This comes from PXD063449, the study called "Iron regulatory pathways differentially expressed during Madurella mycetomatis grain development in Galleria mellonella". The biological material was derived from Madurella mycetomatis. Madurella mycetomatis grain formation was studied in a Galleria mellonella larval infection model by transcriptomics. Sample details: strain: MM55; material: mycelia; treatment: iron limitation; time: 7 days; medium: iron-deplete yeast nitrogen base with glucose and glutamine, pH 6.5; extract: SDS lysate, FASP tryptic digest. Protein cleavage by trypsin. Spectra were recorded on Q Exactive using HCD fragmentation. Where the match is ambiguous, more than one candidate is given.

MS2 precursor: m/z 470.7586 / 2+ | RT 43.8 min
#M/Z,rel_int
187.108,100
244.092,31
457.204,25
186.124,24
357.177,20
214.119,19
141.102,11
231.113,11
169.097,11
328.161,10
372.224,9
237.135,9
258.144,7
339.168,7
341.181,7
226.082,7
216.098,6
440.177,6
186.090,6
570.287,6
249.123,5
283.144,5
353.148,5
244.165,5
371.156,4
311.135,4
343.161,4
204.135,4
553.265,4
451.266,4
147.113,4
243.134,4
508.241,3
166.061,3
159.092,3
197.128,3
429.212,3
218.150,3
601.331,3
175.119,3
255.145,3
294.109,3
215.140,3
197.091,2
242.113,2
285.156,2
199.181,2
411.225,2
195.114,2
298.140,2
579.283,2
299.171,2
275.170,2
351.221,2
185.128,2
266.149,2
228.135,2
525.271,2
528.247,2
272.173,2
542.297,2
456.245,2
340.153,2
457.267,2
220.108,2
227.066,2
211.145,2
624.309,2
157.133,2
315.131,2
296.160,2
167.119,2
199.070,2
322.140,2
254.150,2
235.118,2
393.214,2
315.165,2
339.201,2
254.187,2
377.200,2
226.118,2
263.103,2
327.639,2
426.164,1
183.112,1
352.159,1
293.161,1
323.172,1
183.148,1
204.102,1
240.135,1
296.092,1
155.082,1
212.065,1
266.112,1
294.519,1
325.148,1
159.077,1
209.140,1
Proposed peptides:
1) NVNEIIAPA 0.99
Formula: C41H69N11O14
Calculated mass: 939.5025 Da
Precursor error: +0.1 ppm
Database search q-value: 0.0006
Protein match: Enolase (MMYC01_204193, A0A175W3F4)
Organism: Madurella mycetomatis
Measured neutral mass: 939.503 Da
Termini: one end was not made by the enzyme
Peak labels: {"int(IA-CO)": 157.13, "y2-H2O+": 169.10, "int(IA)": 185.13, "a2+": 186.12, "y2+": 187.11, "b2-NH3+": 197.09, "b2+": 214.12, "int(EI-CO)": 215.14, "int(NE-CO)": 216.10, "int(NE-H2O)": 226.08, "y3-H2O+": 240.14, "int(EI)": 243.13, "int(NE)": 244.09, "y3+": 258.14, "b3-NH3+": 311.14, "int(VNE-H2O)": 325.15, "b3+": 328.16, "int(NEI-H2O)": 339.17, "int(VNE)": 343.16, "int(NEI)": 357.18, "a4+": 429.21, "b4-NH3+": 440.18, "int(VNEI)": 456.25, "b4+": 457.20, "a5+": 542.30, "b5-NH3+": 553.27, "b5+": 570.29}